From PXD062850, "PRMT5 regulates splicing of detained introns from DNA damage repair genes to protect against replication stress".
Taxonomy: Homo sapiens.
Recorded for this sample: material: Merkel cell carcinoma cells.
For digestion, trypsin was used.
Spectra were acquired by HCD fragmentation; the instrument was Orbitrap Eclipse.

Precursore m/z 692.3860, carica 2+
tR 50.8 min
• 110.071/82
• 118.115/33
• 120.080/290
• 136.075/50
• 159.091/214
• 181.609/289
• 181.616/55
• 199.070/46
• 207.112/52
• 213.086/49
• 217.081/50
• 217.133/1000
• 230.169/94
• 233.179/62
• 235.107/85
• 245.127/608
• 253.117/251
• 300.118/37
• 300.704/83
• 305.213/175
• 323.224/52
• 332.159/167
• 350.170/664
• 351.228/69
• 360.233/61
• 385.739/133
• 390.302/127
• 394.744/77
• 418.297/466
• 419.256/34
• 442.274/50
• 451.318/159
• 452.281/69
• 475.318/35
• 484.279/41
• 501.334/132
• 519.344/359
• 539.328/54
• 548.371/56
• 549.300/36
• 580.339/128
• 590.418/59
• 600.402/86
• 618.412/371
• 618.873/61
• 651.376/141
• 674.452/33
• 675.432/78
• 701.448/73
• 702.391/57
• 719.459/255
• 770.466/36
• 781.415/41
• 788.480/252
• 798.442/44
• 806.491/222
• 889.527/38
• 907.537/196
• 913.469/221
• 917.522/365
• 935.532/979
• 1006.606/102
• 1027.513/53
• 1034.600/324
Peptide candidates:
- [TMTpro]-ITVTSEVPFS - 99%
Formula: C57[13C]7H103N11[15N]2O20
Precursor error: -3.1 ppm
Backbone bonds with an ion: 8 of 9
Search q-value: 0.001
Taxon: Homo sapiens
Termini: one end was not made by the enzyme
Matched peaks: y2 253.12 | y3 350.17 | b1 418.30 | b2 519.34 | b3 618.41 | b4 719.46 | b5 806.49 | b6 935.53 | b7 1034.60 | y2-H2O 235.11 | y3-H2O 332.16 | b2-H2O 501.33 | b3-H2O 600.40 | b4-H2O 701.45 | b5-H2O 788.48 | b6-H2O 917.52 | a1 390.30 | a3 590.42 | a6 907.54 | a7 1006.61 | internal-SE-H2O 199.07 | internal-SE 217.08 | internal-PF-CO 217.13 | internal-PF 245.13 | immonium F 120.08 | cleaved tag 305.21